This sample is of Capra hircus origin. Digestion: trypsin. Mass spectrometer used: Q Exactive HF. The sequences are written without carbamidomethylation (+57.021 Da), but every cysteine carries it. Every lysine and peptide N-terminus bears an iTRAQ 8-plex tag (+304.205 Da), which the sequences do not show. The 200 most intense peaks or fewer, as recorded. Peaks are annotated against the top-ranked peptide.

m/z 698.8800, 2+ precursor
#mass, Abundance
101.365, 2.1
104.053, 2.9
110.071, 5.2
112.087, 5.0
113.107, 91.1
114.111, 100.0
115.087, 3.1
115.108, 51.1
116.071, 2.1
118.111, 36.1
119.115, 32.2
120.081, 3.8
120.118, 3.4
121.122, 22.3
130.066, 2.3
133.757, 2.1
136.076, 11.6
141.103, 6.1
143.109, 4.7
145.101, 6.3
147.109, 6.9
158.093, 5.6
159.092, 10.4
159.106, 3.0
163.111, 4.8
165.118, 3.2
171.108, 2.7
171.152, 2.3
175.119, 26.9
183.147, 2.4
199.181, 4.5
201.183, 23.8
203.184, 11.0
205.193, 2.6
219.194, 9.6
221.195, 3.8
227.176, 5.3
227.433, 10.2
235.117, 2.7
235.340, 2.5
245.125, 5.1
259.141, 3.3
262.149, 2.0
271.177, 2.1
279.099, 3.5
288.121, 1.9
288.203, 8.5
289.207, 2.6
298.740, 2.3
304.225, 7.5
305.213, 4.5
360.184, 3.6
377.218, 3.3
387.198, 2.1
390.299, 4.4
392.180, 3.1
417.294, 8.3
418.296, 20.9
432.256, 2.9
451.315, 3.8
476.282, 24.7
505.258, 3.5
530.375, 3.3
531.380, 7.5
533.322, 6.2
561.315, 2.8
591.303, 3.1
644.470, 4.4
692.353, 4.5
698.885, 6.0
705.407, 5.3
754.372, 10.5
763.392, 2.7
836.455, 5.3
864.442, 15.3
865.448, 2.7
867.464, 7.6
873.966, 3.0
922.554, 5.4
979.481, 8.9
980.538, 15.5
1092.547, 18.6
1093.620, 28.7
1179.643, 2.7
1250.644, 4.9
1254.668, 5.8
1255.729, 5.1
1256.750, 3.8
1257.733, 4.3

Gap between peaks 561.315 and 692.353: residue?
A difference of 131.038 is observed; it matches methionine (M), residue mass 131.040.

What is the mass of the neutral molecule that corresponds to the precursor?
First m/z − 1.00728, then × 2: 1395.745 Da.

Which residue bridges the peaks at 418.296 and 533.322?
Delta = 115.026; match: aspartate (D) (residue mass 115.027).

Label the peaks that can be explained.
175.119 y1 | 262.149 y2 | 561.315 y4 | 692.353 y5 | 763.392 y6 | 864.442 y7 | 979.481 y8 | 418.296 b1 | 533.322 b2 | 705.407 b4 | 836.455 b5 | 158.093 y1-17 | 245.125 y2-17 | 390.299 a1 | 698.885 parent^2+ | 288.121 DTA internal | 104.053 imm M | 112.087 imm R-17 | 159.092 imm W | 305.213 cleaved tag | 113.107 reporter ion | 114.111 reporter ion | 115.108 reporter ion | 118.111 reporter ion | 119.115 reporter ion | 120.118 reporter ion | 121.122 reporter ion | 865.448 y7 M+1

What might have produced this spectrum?
  LDTAMWLSR: 0.99

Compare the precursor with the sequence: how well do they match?
Calculated m/z 698.8816 implies an error of -2.3 ppm.

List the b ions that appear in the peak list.
b1, b2, b4 and b5.